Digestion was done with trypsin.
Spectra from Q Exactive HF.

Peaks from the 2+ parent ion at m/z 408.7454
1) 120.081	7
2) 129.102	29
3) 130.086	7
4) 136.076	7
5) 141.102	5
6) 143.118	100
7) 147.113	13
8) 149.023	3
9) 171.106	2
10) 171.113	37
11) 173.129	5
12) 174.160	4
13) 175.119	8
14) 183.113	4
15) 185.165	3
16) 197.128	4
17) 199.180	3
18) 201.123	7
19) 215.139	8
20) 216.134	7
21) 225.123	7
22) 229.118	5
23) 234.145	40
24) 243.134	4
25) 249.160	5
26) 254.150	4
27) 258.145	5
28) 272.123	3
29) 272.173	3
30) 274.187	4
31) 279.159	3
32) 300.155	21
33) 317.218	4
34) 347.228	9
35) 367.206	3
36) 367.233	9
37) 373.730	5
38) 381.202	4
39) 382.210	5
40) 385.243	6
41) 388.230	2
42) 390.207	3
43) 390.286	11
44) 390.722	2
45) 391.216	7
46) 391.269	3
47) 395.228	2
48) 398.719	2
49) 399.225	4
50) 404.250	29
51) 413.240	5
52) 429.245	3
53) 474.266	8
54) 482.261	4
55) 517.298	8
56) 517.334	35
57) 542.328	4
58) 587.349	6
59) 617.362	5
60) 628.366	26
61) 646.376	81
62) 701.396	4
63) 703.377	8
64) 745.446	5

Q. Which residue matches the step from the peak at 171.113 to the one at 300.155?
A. The distance between the peaks is 129.042, which fits the residue mass of glutamate (E), 129.043.

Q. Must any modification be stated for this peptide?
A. No, nothing to report.

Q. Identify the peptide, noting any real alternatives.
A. AVELGISK, very strong, 99%

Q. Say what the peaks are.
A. {"129.102": "y_1-H2O", "130.086": "y_1-NH3", "143.118": "a_2", "147.113": "y_1", "171.113": "b_2", "173.129": "internal IS-CO", "183.113": "internal IS-H2O", "201.123": "internal IS", "215.139": "internal EL-CO", "216.134": "y_2-H2O", "225.123": "internal EL-H2O", "229.118": "internal VE", "234.145": "y_2", "243.134": "internal EL", "258.145": "internal GIS", "300.155": "b_3", "347.228": "y_3", "385.243": "a_4", "395.228": "b_4-H2O", "399.225": "internal VELG", "404.250": "y_4", "413.240": "b_4", "517.334": "y_5", "628.366": "y_6-H2O", "646.376": "y_6", "745.446": "y_7"}

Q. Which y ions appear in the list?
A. y1, y2, y3, y4, y5, y6 and y7.

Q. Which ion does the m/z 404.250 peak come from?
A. m/z 404.250 = y_4; the last 4 residues (GISK), charge 1+.

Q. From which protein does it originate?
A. Class II fructose-1,6-bisphosphate aldolase (fba, A0A241RNR8, Lactiplantibacillus pentosus), residues 220 to 227 (not unique: other genes encoding it, 2).